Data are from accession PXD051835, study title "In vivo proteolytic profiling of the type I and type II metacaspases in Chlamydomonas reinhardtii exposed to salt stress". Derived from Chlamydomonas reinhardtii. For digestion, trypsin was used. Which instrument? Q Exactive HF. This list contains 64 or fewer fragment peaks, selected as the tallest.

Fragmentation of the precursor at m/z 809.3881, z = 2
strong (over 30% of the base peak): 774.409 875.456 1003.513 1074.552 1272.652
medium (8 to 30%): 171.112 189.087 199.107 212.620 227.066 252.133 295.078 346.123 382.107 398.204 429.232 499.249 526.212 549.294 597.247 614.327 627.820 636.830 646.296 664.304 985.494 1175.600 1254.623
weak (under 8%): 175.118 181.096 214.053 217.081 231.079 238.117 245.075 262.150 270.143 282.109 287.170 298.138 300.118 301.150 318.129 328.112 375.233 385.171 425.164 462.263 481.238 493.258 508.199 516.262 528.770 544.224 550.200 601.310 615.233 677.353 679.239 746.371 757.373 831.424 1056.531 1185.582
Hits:
- [Acetyl]-SDTPTAQTPQSSISR, probability 0.99
Chemical formula: C65H108N20O28 | Explained intensity: 77% | Protein match: Ubiquitin-like modifier-activating enzyme 5 (CHLRE_13g582350v5, A0A2K3D0H6) | Protein positions: 2-16 | Organism: Chlamydomonas reinhardtii | Residues the ladder does not order: S1-D2
Identified fragments:
  171.11 int TP-28
  175.12 y1
  181.10 int TP-18
  199.11 int TP
  217.08 a2
  227.07 b2-18
  245.08 b2
  252.13 int PTA-18
  262.15 y2
  270.14 int PTA
  301.15 int TAQ
  318.13 a3
  328.11 b3-18
  346.12 b3
  375.23 y3
  398.20 int PTAQ
  425.16 b4-18
  429.23 y8-18(2+)
  462.26 y4
  493.26 y9-18(2+)
  499.25 int PTAQT
  526.21 b5-18
  528.77 y10-18(2+)
  544.22 b5
  549.29 y5
  597.25 b6-18
  627.82 y12-18(2+)
  636.83 y12(2+)
  677.35 y6
  757.37 y7-17
  774.41 y7
  875.46 y8
  985.49 y9-18
  1003.51 y9
  1056.53 y10-18
  1074.55 y10
  1175.60 y11
  1254.62 y12-18
  1272.65 y12